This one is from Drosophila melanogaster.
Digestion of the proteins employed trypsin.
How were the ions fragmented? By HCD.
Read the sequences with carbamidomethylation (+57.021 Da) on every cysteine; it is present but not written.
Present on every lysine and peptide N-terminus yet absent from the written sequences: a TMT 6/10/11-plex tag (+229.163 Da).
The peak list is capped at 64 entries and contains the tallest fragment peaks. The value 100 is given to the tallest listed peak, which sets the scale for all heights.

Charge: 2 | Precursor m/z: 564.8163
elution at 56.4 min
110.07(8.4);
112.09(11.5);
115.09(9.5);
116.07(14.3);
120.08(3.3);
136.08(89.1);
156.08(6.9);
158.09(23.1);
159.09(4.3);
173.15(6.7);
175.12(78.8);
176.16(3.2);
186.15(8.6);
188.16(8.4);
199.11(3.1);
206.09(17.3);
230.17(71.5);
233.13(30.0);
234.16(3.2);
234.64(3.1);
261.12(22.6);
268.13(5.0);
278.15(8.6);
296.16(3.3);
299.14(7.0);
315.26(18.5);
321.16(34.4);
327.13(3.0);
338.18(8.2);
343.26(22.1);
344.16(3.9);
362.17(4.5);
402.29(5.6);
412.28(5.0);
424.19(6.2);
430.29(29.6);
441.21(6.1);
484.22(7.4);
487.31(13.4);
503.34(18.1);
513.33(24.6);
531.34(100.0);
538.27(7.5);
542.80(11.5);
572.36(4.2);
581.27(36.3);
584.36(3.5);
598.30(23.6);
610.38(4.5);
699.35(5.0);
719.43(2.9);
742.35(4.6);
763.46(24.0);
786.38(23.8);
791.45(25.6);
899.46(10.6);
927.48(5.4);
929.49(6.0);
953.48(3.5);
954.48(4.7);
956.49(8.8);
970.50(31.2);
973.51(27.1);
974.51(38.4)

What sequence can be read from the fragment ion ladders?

A precursor at m/z 564.8163 with charge 2+ means a neutral mass of 1127.618 Da.

y ions in order from the C-terminus, measured from water plus a proton (19.018):
y1 175.12: +156.10 = R
y2 338.18: +163.06 = Y
y4 598.30: +260.12 = possibly L/I + M(+15.99), or P + Y (order not shown)
y5 699.35: +101.05 = T
y6 786.38: +87.03 = S
The last y ion falls 342.25 short of MH+, which corresponds to L/I with the terminal +229.16

The b series is read from the N-terminus and starts from a proton (1.007):
b1 343.26: +342.25 = L/I with the terminal +229.16
b2 430.29: +87.03 = S
b3 531.34: +101.05 = T
b5 791.45: +260.11 = possibly L/I + M(+15.99), or P + Y (order not shown)
Taking water and the last b ion from MH+ leaves 319.16 = possibly R + Y (order not shown)

Reading, N- to C-terminus: LST<gap 260.11>YR (unresolved stretches are given as masses). Read L as L or I.

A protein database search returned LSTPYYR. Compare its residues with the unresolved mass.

PY weighs 260.116, for the gap of 260.11.
Total: 1127.618 Da calculated, 1127.618 Da from the precursor.

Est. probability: 99%
Fragment ions: 531.34 [b3]; 136.08 [imm. Y]; 175.12 [y1]; 230.17 [whole tag]; 581.27 [y4-NH3]; 321.16 [y2-NH3]; 233.13 [int. PY-CO]; 430.29 [b2]; 791.45 [b5]; 513.33 [b3-H2O]; 763.46 [a5]; 786.38 [y6]; 598.30 [y4]; 158.09 [y1-NH3]; 261.12 [int. PY]; 343.26 [b1]; 315.26 [a1]; 503.34 [a3]; 112.09 [imm. R-NH3]; 338.18 [y2]; 484.22 [y3-NH3]; 299.14 [int. YY-CO]; 424.19 [int. PYY]; 402.29 [a2]; 412.28 [b2-H2O]; 699.35 [y5]; 362.17 [int. TPY]; 610.38 [b4-H2O]; 344.16 [int. TPY-H2O]; 199.11 [int. TP]; 327.13 [int. YY]